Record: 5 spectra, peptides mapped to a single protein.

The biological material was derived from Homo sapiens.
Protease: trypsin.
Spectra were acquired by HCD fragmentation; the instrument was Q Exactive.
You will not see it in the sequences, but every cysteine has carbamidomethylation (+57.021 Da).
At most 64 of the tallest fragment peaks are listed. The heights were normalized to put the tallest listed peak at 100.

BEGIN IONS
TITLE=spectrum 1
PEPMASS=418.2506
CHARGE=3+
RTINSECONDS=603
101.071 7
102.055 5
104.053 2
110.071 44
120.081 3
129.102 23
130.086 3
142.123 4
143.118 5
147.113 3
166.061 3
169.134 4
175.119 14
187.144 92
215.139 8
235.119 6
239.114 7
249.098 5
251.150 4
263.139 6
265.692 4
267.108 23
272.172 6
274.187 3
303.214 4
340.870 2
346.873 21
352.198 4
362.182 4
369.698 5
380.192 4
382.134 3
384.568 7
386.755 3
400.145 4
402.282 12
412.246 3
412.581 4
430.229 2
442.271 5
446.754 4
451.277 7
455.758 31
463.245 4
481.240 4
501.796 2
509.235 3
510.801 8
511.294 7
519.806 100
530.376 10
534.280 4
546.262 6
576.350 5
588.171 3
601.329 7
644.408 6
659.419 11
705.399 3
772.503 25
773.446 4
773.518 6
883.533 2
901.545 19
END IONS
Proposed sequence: TIHELEKVRK
Match confidence: almost certain
Alternatives: -
Annotated peaks: 519.81 y8^2 | 187.14 a2 | 110.07 imm(H) | 772.50 y6 | 267.11 int(HE) | 129.10 y1-18 | 346.87 y8^3 | 901.55 y7 | 402.28 y3 | 659.42 y5 | 530.38 y4 | 215.14 b2 | 510.80 y8-18^2 | 384.57 y9^3 | 239.11 int(HE-28) | 451.28 y7^2 | 511.29 y8-17^2 | 442.27 y7-18^2 | 576.35 y9^2 | 249.10 int(HE-18) | 102.06 imm(E) | 265.69 y4^2 | 352.20 b3 | 303.21 y2 | 380.19 int(IHE) | 481.24 b4 | 362.18 int(IHE-18) | 251.15 int(IH) | 412.58 prec-18^3 isotope | 147.11 y1 | 412.25 prec-18^3 | 130.09 y1-17 | 509.24 int(HELE) | 386.76 y6^2 | 883.53 y7-18

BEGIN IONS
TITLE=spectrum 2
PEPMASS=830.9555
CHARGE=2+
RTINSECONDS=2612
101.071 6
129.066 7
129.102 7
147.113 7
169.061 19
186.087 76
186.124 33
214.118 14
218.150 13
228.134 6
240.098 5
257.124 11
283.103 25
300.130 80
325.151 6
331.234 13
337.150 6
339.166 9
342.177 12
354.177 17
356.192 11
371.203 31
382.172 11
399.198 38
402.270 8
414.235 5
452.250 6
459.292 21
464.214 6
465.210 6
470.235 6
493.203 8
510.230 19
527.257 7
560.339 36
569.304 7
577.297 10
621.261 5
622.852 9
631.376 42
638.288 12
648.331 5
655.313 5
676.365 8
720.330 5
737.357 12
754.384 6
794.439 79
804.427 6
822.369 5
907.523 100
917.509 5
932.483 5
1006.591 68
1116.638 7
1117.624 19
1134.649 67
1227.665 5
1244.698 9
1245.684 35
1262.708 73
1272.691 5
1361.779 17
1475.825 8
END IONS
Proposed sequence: GQNVQQVIYATGALAK
Match confidence: almost certain
Alternatives: -
Annotated peaks: 907.52 y9 | 300.13 b3 | 794.44 y8 | 186.09 b2 | 1262.71 y12 | 1006.59 y10 | 1134.65 y11 | 631.38 y7 | 399.20 b4 | 560.34 y6 | 1245.68 y12-17 | 186.12 int(NV-28) | 371.20 a4 | 283.10 b3-17 | 459.29 y5 | 169.06 b2-17 | 510.23 b5-17 | 1117.62 y11-17 | 1361.78 y13 | 214.12 int(NV) | 218.15 y2 | 331.23 y3 | 638.29 b6-17 | 342.18 int(QNV) | 737.36 b7-17 | 356.19 int(VQQ) | 257.12 int(QQ) | 382.17 b4-17 | 1244.70 y12-18 | 622.85 y12-18^2 | 1475.83 y14 | 402.27 y4 | 147.11 y1 | 129.10 y1-18 | 129.07 int(GA) | 1116.64 y11-18 | 527.26 b5 | 754.38 b7 | 470.24 int(QNVQ) | 101.07 imm(Q) | 228.13 int(VQ) | 655.31 b6

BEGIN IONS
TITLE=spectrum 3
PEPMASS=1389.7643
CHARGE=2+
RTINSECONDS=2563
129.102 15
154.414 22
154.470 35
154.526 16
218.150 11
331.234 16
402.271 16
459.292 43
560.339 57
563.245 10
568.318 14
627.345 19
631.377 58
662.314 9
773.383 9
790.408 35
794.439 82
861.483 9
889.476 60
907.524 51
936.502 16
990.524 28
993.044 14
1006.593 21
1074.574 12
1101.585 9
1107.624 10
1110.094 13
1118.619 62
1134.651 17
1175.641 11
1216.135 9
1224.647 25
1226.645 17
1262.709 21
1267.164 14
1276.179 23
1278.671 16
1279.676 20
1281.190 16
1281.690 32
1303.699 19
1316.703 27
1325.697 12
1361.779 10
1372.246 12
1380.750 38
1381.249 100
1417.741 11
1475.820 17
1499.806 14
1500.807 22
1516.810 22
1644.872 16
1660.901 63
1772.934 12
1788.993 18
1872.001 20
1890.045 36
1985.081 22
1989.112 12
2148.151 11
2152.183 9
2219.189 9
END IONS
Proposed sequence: VKVGNEYVTKGQNVQQVIYATGALAK
Match confidence: highly likely
Alternatives: -
Annotated peaks: 1381.25 prec-17^2 | 794.44 y8 | 1660.90 y16 | 1118.62 b10 | 889.48 b8 | 631.38 y7 | 560.34 y6 | 907.52 y9 | 459.29 y5 | 1380.75 prec-18^2 | 1890.05 y18 | 790.41 b7 | 1281.69 b24^2 isotope | 990.52 b9 | 1316.70 b25^2 | 1224.65 b23^2 | 1276.18 y24^2 | 1516.81 b14 | 1985.08 b18 | 1262.71 y12 | 1006.59 y10 | 1872.00 b17 | 627.35 b6 | 1303.70 b12 | 1788.99 y17 | 1134.65 y11 | 1475.82 y14 | 1226.65 y23^2 | 1644.87 b15 | 331.23 y3 | 1281.19 b24^2 | 402.27 y4 | 936.50 b17^2 | 129.10 y1-18 | 1267.16 y24-18^2 | 993.04 b18^2 | 1110.09 b20^2 | 1989.11 y19 | 1074.57 b19^2 | 1772.93 b16 | 1175.64 b11 | 1417.74 b13 | 218.15 y2 | 2148.15 b19 | 1361.78 y13 | 1101.59 b10-17 | 773.38 b7-17 | 2152.18 y20 | 2219.19 b20 | 861.48 a8 | 1216.14 b23-17^2

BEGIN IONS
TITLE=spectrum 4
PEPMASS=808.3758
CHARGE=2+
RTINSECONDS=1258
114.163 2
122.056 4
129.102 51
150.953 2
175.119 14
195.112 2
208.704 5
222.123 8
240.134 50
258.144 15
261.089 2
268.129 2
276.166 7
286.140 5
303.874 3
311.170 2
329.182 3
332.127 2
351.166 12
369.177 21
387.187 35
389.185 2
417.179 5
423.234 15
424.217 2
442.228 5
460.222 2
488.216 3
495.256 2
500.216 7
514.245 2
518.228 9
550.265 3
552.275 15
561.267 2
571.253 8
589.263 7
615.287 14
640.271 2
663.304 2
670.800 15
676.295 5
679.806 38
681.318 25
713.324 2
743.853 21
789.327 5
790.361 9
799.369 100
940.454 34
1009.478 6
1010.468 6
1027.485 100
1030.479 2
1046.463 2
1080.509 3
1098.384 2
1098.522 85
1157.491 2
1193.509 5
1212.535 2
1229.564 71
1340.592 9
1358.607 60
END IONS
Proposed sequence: EKEMASMKEEFTR
Match confidence: almost certain
Alternatives: -
Annotated peaks: 799.37 prec-18^2 | 1027.49 y8 | 1098.52 y9 | 1229.56 y10 | 1358.61 y11 | 240.13 b2-18 | 679.81 y11^2 | 387.19 b3 | 940.45 y7 | 681.32 y5 | 743.85 y12^2 | 369.18 b3-18 | 552.28 y4 | 670.80 b11^2 | 258.14 b2 | 423.23 y3 | 615.29 y10^2 | 175.12 y1 | 518.23 b4 | 1340.59 b11 | 571.25 b5-18 | 500.22 b4-18 | 589.26 b5 | 276.17 y2 | 1010.47 y8-17 | 1009.48 y8-18 | 1193.51 b10 | 676.30 b6 | 789.33 b7-18 | 1080.51 y9-18 | 561.27 a5 | 1212.54 y10-17 | 514.25 y8^2 | 1046.46 b9-18 | 460.22 int(KEMA) | 663.30 y5-18 | 389.19 int(KEM) | 332.13 int(EMA) | 261.09 int(EM)

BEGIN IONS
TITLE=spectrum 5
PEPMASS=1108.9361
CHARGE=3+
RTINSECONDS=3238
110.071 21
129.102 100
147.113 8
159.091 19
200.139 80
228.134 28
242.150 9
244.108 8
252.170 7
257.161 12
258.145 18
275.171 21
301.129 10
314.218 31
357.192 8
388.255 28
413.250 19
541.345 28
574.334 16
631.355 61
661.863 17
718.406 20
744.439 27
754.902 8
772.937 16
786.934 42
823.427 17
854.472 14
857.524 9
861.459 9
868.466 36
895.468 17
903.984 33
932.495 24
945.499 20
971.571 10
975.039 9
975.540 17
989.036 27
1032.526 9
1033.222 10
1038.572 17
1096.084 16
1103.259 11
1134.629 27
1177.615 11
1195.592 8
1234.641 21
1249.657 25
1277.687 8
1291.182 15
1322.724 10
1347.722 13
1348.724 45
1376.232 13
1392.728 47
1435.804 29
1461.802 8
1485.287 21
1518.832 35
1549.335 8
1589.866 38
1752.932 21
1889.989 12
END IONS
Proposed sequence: NIKGKPEAHFSLIHYAGIVDYNIIGWLQK
Match confidence: almost certain
Alternatives: -
Annotated peaks: 129.10 y1-18 | 200.14 a2 | 631.36 y5 | 1392.73 y24^2 | 1348.72 y11 | 786.93 b14^2 | 1589.87 y14 | 868.47 b15^2 | 1518.83 y13 | 903.98 b16^2 | 314.22 int(KGK) | 1435.80 b13 | 228.13 b2 | 388.26 y3 | 541.35 b5 | 744.44 y6 | 1134.63 y9 | 989.04 b18^2 | 1249.66 y10 | 932.50 b17^2 | 1752.93 y15 | 1485.29 y26^2 | 1234.64 b22^2 | 275.17 y2 | 110.07 imm(H) | 945.50 y16^2 | 718.41 b13^2 | 159.09 imm(W) | 413.25 b4 | 258.15 y2-17 | 1038.57 b19^2 | 975.54 b9 | 661.86 b12^2 | 895.47 b16-17^2 | 574.33 y4 | 1096.08 b20^2 | 1291.18 b23^2 | 1376.23 b25^2 | 1347.72 b24^2 | 1889.99 y16 | 257.16 y2-18 | 1177.62 b21^2 | 1103.26 prec-17^3 | 971.57 y8 | 301.13 int(HY) | 1033.22 y27^3 | 1322.72 b12 | 242.15 int(LQ) | 857.52 y7 | 1461.80 y12 | 1549.34 y27^2 | 357.19 int(IGW) | 244.11 int(GW) | 147.11 y1

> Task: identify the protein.
Myosin-7 (MYH7, P12883).